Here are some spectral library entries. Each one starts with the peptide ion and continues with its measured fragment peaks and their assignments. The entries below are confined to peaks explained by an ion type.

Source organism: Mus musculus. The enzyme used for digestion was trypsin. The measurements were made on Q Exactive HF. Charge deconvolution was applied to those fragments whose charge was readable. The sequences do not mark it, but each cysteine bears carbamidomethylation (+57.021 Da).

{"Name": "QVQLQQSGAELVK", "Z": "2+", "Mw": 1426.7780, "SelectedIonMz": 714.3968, "mz": [339.1650,101.0707,814.4202,703.3943,147.1120,211.1064,452.2477,831.4479,942.4909,130.0858,129.1019,246.1799,228.1326,959.5034,488.3032,359.2675,471.2532], "intensity": [100,38,19,18,14,14,11,11,10,9,8,7,7,6,6,6,4], "annotation": ["b3-NH3+","a1+","y8-NH3+","y7+","y1+","b2-NH3+","b4-NH3+","y8+","y9-NH3+","y1-NH3+","y1-H2O+","y2+","b2+","y9+","y4+","y3+","y9-H2O++"]}
Probability: 99%